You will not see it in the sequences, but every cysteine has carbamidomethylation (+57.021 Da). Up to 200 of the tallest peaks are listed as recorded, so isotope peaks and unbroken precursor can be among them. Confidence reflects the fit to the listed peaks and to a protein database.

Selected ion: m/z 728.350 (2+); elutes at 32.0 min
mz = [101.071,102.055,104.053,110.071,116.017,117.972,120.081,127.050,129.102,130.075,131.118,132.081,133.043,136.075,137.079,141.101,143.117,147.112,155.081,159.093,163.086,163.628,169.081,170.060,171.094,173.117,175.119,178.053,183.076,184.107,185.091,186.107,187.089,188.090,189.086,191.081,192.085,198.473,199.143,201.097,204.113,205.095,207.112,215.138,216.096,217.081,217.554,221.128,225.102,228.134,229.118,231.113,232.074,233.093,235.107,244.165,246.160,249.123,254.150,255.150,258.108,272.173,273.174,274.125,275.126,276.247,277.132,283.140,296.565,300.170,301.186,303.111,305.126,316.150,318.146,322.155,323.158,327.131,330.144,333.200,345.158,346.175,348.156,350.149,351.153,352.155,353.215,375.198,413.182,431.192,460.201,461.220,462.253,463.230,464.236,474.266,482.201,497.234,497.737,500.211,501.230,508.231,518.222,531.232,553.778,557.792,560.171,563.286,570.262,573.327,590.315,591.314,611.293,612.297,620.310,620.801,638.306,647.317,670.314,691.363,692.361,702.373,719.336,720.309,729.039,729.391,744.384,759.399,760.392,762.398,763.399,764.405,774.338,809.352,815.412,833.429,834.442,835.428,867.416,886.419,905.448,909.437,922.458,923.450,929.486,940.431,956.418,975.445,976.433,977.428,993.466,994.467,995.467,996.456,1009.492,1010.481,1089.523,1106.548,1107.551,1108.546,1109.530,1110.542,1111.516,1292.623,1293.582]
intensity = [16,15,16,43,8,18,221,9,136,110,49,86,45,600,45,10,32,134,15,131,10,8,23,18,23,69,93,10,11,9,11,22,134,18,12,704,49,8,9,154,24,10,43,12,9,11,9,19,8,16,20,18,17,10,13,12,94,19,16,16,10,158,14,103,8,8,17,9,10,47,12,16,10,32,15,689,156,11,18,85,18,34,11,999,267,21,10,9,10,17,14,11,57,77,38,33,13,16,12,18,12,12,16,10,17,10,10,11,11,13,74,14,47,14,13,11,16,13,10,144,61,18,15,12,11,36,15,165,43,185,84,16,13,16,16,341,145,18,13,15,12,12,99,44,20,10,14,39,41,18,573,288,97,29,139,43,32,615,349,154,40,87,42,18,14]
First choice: YWLCAATQESVK (0.99)
Modified residues: only the fixed ones | Elemental formula: C65H98N16O20S | Calculated mass: 1454.6864 Da | Share of listed intensity explained: 63% | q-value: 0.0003 | Precursor neutral mass: 1454.685 Da | Residues whose order the peaks leave open: E9-V11
Matched peaks: 101.071 immonium Q, 102.055 immonium E, 129.102 y1-18, 133.043 immonium C(cam), 136.075 immonium Y, 137.079 immonium Y iso1, 147.112 y1, 159.093 immonium W, 189.086 int ES-28, 217.081 int ES, 232.074 int CA, 258.108 int QE, 272.173 int WL-28, 273.174 int WL-28 iso1, 300.170 int WL, 303.111 int CAA, 316.150 int ESV, 322.155 a2, 323.158 a2 iso1, 345.158 int LCA, 350.149 b2, 351.153 b2 iso1, 352.155 b2 iso2, 460.201 int WLC, 462.253 y4, 463.230 b3, 464.236 b3 iso1, 497.234 y9(2+), 497.737 y9(2+) iso1, 553.778 y10(2+), 590.315 y5, 591.314 y5 iso1, 638.306 y11-17(2+), 691.363 y6, 692.361 y6 iso1, 719.336 p-18(2+), 744.384 y7-18, 762.398 y7, 763.399 y7 iso1, 764.405 y7 iso2, 815.412 y8-18, 833.429 y8, 975.445 y9-18, 976.433 b8-18, 977.428 b8-18 iso1, 993.466 y9, 994.467 y9 iso1, 995.467 y9 iso2, 1089.523 y10-17, 1106.548 y10, 1107.551 y10 iso1, 1108.546 y10 iso2, 1292.623 y11
Likely co-fragmented peptide: EAFTSYGEVVEAR, charge 2, m/z 729.35; its peaks: 175.119 y1, 348.156 b3, 375.198 y3, 474.266 y4, 702.373 y6, 759.399 y7, 922.458 y8, 1009.492 y9, 1110.542 y10

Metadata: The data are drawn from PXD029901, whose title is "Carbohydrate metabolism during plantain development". Biological source: Musa AAB Group. Experimental condition: material: fruit pulp; extract: phenol extraction, ammonium acetate precipitation, tryptic digest. Cleaved with trypsin. Mass spectrometer: Q Exactive.